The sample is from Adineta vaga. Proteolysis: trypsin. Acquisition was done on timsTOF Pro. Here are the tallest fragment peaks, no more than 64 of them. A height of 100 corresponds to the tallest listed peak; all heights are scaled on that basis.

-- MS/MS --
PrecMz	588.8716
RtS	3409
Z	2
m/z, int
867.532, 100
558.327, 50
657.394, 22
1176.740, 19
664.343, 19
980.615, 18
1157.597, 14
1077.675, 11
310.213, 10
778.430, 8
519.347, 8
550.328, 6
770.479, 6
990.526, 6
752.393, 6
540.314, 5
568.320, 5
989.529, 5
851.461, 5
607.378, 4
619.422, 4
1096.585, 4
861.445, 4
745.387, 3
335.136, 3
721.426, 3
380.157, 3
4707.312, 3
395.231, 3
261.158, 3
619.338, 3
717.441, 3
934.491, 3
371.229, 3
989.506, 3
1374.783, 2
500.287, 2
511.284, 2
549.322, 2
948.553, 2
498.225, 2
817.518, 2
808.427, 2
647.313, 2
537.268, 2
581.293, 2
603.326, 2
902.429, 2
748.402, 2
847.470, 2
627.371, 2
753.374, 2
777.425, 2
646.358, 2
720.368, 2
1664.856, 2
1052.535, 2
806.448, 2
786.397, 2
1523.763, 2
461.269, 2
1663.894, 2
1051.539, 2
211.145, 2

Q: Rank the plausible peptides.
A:
* VPLPIVPTVNK - 0.99

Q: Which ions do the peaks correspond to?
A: y8 (867.53); y5 (558.33); y6 (657.39); precursor (1176.74); y9 (980.62); y10 (1077.68); b3 (310.21); y7 (770.48); y5-H2O (540.31); b6 (619.42); y2 (261.16); b8 (817.52); y4 (461.27); internal PL (211.15)